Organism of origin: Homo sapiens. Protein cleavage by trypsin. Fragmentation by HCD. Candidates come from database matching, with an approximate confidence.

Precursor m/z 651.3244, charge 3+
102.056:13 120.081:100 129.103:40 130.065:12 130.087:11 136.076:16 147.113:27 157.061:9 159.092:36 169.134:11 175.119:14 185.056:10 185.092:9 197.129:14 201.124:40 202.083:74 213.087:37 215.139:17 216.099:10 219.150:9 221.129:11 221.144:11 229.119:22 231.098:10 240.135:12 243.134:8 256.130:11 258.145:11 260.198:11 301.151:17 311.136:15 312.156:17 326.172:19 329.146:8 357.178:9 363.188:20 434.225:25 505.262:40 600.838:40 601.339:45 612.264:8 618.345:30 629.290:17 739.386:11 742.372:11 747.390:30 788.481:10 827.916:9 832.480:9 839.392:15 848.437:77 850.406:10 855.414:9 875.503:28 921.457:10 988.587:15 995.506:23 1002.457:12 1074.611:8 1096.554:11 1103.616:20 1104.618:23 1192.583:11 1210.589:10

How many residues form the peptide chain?
Number of residues: 18.

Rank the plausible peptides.
SNVEQALNTFTEIAASEK
Confidence: 0.99

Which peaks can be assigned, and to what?
102.06  Imm-E
120.08  Imm-F
129.10  y1-H2O+
130.09  y1-NH3+
147.11  y1+
185.06  b2-NH3+
201.12  internal VE-CO
202.08  b2+
213.09  internal TE-H2O
215.14  internal EI-CO
216.10  internal NT
229.12  internal VE
231.10  internal TE
243.13  internal EI
258.15  y2-H2O+
301.15  b3+
311.14  internal EQA-H2O
329.15  internal EQA
357.18  internal VEQ
363.19  y3+
434.23  y4+
505.26  y5+
612.26  b6-NH3+
618.35  y6+
629.29  b6+
742.37  b7+
747.39  y7+
839.39  b8-NH3+
848.44  y8+
995.51  y9+
1096.55  y10+
1192.58  y11-H2O+
1210.59  y11+

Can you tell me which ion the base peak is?
The ion Imm-F accounts for m/z 120.081: the immonium ion of phenylalanine.

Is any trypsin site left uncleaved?
Missed cleavages: none.

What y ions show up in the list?
y1, y3, y4, y5, y6, y7, y8, y9, y10 and y11.